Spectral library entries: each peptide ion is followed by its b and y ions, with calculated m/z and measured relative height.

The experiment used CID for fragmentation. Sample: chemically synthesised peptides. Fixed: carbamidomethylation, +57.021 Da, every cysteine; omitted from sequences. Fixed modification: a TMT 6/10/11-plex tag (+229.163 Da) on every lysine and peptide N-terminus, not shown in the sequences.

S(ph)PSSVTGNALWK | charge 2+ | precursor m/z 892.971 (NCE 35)
BEGIN PEAKS
376.276;26 = y1
397.169;46 = b1
459.274;1 = y6++
494.221;2 = b2
559.332;22 = y8++
562.355;31 = y2
581.253;4 = b3
602.848;2 = y9++
646.364;1 = y10++
668.285;4 = b4
675.439;16 = y3
694.890;4 = y11++
746.476;18 = y4
767.354;6 = b5
860.519;50 = y5
868.401;11 = b6
917.541;27 = y6
925.423;2 = b7
1018.588;39 = y7
1039.466;9 = b8
1110.503;8 = b9
1117.657;18 = y8
1204.689;18 = y9
1223.587;12 = b10
1291.721;3 = y10
1388.774;100 = y11
1409.666;13 = b11
END PEAKS

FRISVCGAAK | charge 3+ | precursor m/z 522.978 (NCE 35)
BEGIN PEAKS
267.173;16 = b2++
367.232;37 = b4++
368.205;26 = y5++
376.276;68 = y1
377.239;16 = b1
416.766;53 = b5++
417.739;21 = y6++
447.313;95 = y2
496.781;42 = b6++
518.350;21 = y3
560.810;53 = b8++
575.371;100 = y4
595.847;26 = y9++
646.424;5 = b3
733.456;79 = b4
735.402;68 = y5
832.524;53 = b5
834.471;21 = y6
921.503;5 = y7
1191.651;5 = b9
END PEAKS

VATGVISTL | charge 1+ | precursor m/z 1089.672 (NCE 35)
BEGIN PEAKS
329.239;7 = b1
400.276;12 = b2
501.323;15 = b3
558.345;38 = b4
657.413;100 = b5
761.440;3 = y8
770.497;97 = b6
857.529;52 = b7
958.577;22 = b8
END PEAKS

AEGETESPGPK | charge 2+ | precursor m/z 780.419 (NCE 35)
BEGIN PEAKS
301.207;13 = b1
376.276;6 = y1
422.242;4 = y6++
430.250;22 = b2
472.766;1 = y7++
473.328;24 = y2
487.271;6 = b3
530.350;8 = y3
616.314;27 = b4
627.403;100 = y4
630.319;2 = y10++
714.435;52 = y5
717.362;20 = b5
843.477;7 = y6
846.404;55 = b6
933.436;63 = b7
944.525;23 = y7
1030.489;5 = b8
1073.568;3 = y8
1087.510;16 = b9
1130.589;23 = y9
1184.563;1 = b10
1259.632;10 = y10
END PEAKS

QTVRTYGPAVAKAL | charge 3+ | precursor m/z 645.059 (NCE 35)
BEGIN PEAKS
358.229;47 = b1
401.273;3 = y6++
408.250;11 = b5++
449.800;5 = y7++
459.276;18 = b2
478.311;5 = y8++
489.782;5 = b6++
518.293;34 = b7++
558.345;45 = b3
559.842;16 = y9++
560.397;47 = y3
566.819;18 = b8++
602.338;71 = b9++
610.366;5 = y10++
631.434;100 = y4
651.872;21 = b10++
687.391;34 = b11++
688.417;16 = y11++
714.446;3 = b4
730.502;55 = y5
737.951;21 = y12++
788.475;79 = y13++
801.540;21 = y6
815.494;8 = b5
866.020;13 = b12++
898.592;39 = y7
901.538;5 = b13++
955.614;21 = y8
978.557;11 = b6
1035.578;8 = b7
1118.677;11 = y9
1132.631;5 = b8
1203.668;8 = b9
1219.725;11 = y10
1302.737;5 = b10
1373.774;5 = b11
END PEAKS

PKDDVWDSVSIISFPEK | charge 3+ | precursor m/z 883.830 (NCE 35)
BEGIN PEAKS
301.689;2 = y3++
342.744;2 = b2++
375.223;1 = y4++
376.276;25 = y1
400.258;1 = b3++
457.771;1 = b4++
475.281;1 = y6++
505.318;4 = y2
602.371;100 = y3
668.390;1 = y10++
701.374;98 = b8++
725.903;2 = y11++
749.440;39 = y4
750.909;41 = b9++
794.425;75 = b10++
799.508;4 = b3
818.943;5 = y12++
836.472;70 = y5
850.967;38 = b11++
907.509;78 = b12++
914.535;1 = b4
925.991;1 = y14++
949.556;44 = y6
951.025;46 = b13++
983.504;2 = y15++
1024.559;15 = b14++
1062.640;13 = y7
1073.085;2 = b15++
1137.607;7 = b16++
1149.672;14 = y8
1162.133;5 = y16++
1199.682;1 = b6
1248.740;23 = y9
1401.741;2 = b8
1500.810;2 = b9
END PEAKS

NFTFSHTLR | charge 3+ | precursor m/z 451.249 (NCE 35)
BEGIN PEAKS
175.119;14 = y1
195.129;1 = y3++
263.658;47 = y4++
288.203;58 = y2
307.174;53 = y5++
344.213;16 = b1
380.709;26 = y6++
389.251;100 = y3
431.233;18 = y7++
482.248;22 = b6++
491.282;47 = b2
504.767;3 = y8++
526.310;92 = y4
532.772;23 = b7++
589.314;7 = b8++
592.329;86 = b3
613.342;92 = y5
739.398;52 = b4
760.410;36 = y6
826.430;39 = b5
861.458;2 = y7
END PEAKS

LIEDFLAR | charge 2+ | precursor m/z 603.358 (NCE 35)
BEGIN PEAKS
175.119;4 = y1
343.254;11 = b1
456.338;7 = b2
506.309;100 = y4
585.381;13 = b3
621.336;12 = y5
700.408;97 = b4
750.378;7 = y6
847.476;18 = b5
863.462;18 = y7
960.560;16 = b6
1031.597;16 = b7
END PEAKS

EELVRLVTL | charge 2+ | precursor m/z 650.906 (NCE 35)
BEGIN PEAKS
233.150;13 = y2
332.218;1 = y3
359.213;28 = b1
407.281;1 = y7++
428.758;82 = b5++
471.803;20 = y8++
485.300;32 = b6++
488.255;67 = b2
534.834;100 = b7++
585.358;98 = b8++
601.339;68 = b3
700.408;55 = b4
813.556;59 = y7
856.509;6 = b5
942.598;43 = y8
969.593;4 = b6
1068.661;10 = b7
1169.709;2 = b8
END PEAKS

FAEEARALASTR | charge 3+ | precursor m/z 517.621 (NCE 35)
BEGIN PEAKS
175.119;2 = y1
363.199;1 = y3
377.239;1 = b1
423.251;100 = y8++
434.236;4 = y4
448.276;2 = b2
467.253;5 = b6++
487.773;12 = y9++
502.772;7 = b7++
547.320;3 = y5
559.314;1 = b8++
577.318;10 = b3
587.812;2 = y11++
594.832;4 = b9++
618.357;6 = y6
638.348;5 = b10++
688.872;9 = b11++
706.361;31 = b4
END PEAKS

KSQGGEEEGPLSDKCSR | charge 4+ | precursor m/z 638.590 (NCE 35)
BEGIN PEAKS
294.218;3 = b1++
337.734;3 = b2++
390.223;97 = y4++
401.763;13 = b3++
422.182;3 = y3
430.274;10 = b4++
447.737;7 = y5++
458.784;7 = b5++
491.253;7 = y6++
523.306;43 = b6++
547.795;3 = y7++
587.428;53 = b1
596.321;13 = y8++
624.832;100 = y9++
626.634;7 = y15+++
652.348;63 = b8++
680.859;67 = b9++
689.353;30 = y10++
710.726;17 = b14+++
729.385;7 = b10++
753.875;23 = y11++
764.070;17 = b15+++
779.440;10 = y4
785.927;20 = b11++
793.081;60 = b16+++
802.519;3 = b3
818.396;3 = y12++
829.443;7 = b12++
846.907;10 = y13++
875.417;27 = y14++
886.957;100 = b13++
981.498;3 = y6
982.963;10 = y16++
1045.604;3 = b6
1303.689;7 = b8
1360.711;3 = b9
END PEAKS

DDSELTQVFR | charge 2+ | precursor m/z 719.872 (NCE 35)
BEGIN PEAKS
322.187;4 = y2
345.197;28 = b1
421.256;4 = y3
460.224;90 = b2
547.256;11 = b3
547.777;2 = y9++
549.314;6 = y4
650.362;12 = y5
676.299;58 = b4
763.446;39 = y6
789.383;37 = b5
890.430;15 = b6
892.489;10 = y7
979.521;100 = y8
1018.489;33 = b7
1094.548;30 = y9
1117.557;28 = b8
1264.626;17 = b9
END PEAKS

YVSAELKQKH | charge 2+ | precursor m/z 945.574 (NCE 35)
BEGIN PEAKS
393.234;5 = b1
492.302;6 = b2
513.335;4 = y2
556.371;3 = y5++
579.334;5 = b3
620.893;2 = y6++
625.381;2 = b7++
641.393;5 = y3
650.371;3 = b4
656.411;2 = y7++
689.411;2 = b8++
699.927;8 = y8++
749.461;8 = y9++
779.414;10 = b5
868.040;100 = b9++
892.498;8 = b6
998.651;5 = y4
1111.735;5 = y5
1240.778;5 = y6
1249.756;5 = b7
1311.815;3 = y7
1377.814;4 = b8
1398.847;9 = y8
1497.915;2 = y9
1735.072;9 = b9
END PEAKS